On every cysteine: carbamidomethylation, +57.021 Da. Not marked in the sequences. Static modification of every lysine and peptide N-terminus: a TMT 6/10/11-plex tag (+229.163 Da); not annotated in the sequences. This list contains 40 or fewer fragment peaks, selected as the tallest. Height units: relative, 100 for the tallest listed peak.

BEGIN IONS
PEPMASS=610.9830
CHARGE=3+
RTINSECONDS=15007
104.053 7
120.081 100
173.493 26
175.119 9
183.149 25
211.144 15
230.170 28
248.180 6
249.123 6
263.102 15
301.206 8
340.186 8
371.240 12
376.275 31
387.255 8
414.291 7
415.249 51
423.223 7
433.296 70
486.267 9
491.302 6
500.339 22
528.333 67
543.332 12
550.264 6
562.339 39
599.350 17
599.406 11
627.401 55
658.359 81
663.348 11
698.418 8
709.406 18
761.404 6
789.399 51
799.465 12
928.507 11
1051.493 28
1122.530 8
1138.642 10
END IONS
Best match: ALEDMFDAFEGK, probability 0.99
PTMs: only the fixed ones
Elemental formula: C77[13C]8H129N15[15N]2O25S
Theoretical neutral mass: 1829.9275 Da
Matched intensity: 55%
Bond coverage: 10 of 11
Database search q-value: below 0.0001
Neutral mass: 1829.927 Da
Stretches of unproven order: F6-D7
Peak identities: 104.053 imm. M | 120.081 imm. F | 230.170 whole tag | 263.102 int FD | 301.206 b1 | 376.275 y1 | 414.291 b2 | 433.296 y2 | 543.332 b3 | 562.339 y3 | 658.359 b4 | 709.406 y4 | 761.404 a5 | 789.399 b5 | 1051.493 b7 | 1122.530 b8
Probable co-eluting peptide: GQLVPLETVLDM(ox)LR [z=3] - 175.119 y1 | 415.249 b2 | 528.333 b3 | 550.264 y4 | 627.401 b4 | 663.348 y5

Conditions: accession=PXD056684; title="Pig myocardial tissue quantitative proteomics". Source species: Sus scrofa domesticus. Conditions of this sample: strain: Large White; material: myocardial tissue. For digestion, trypsin was used. These are HCD spectra acquired on Orbitrap Fusion.